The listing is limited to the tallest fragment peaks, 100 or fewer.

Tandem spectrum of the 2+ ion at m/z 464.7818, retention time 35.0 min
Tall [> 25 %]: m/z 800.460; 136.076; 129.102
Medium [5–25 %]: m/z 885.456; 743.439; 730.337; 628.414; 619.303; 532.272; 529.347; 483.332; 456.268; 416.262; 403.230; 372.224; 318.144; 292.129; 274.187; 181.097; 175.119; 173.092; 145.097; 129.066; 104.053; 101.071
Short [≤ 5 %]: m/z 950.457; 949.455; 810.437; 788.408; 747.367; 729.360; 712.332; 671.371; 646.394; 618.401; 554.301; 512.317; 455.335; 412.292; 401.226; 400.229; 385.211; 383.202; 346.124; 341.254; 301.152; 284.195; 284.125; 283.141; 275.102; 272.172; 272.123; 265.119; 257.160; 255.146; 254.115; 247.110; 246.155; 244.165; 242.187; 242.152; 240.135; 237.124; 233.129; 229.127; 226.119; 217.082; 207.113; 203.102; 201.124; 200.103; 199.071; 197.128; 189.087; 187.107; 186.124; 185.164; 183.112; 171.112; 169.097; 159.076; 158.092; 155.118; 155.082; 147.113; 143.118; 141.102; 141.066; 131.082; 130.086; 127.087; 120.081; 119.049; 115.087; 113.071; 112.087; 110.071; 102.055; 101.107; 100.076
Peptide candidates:
1. KGDVLGIAR (99%)
Share of listed intensity explained: 25%
Cleavages seen: 7 of 8
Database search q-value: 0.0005
Protein: Cyclic pyranopterin monophosphate synthase (moaC, Q1LR54)
Location: 51-59
Observed mass: 927.549 Da
Residues the ladder does not order: G6-I7
Annotated peaks:
* 101.107 = a1
* 112.087 = immonium R-NH3
* 158.092 = y1-NH3
* 169.097 = b2-NH3
* 175.119 = y1
* 186.124 = b2
* 229.127 = y2-NH3
* 242.152 = int. GIA
* 246.155 = y2
* 257.160 = b5²⁺
* 272.123 = int. GDV
* 283.141 = b3-H2O
* 284.125 = b3-NH3
* 284.195 = int. LGI
* 301.152 = b3
* 372.224 = y7²⁺
* 385.211 = int. GDVL
* 416.262 = y4
* 456.268 = precursor-NH3²⁺
* 512.317 = y5-NH3
* 529.347 = y5
* 628.414 = y6
* 743.439 = y7
* 800.460 = y8
Further peaks fit a co-eluting peptide: KLVAAYQSEEVR/3 at m/z 464.92, with b2 242.187, y2 274.187, b3 341.254, y3 403.230, b4 412.292, b5 483.332, y4 532.272, y5 619.303, b6 646.394, y6 747.367

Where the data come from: Species of origin: Cupriavidus metallidurans CH34. Sample conditions: medium: Tris-buffered mineral salt medium with sodium gluconate. The digesting enzyme was trypsin. Precursors were fragmented using HCD; instrument: Orbitrap Exploris 480.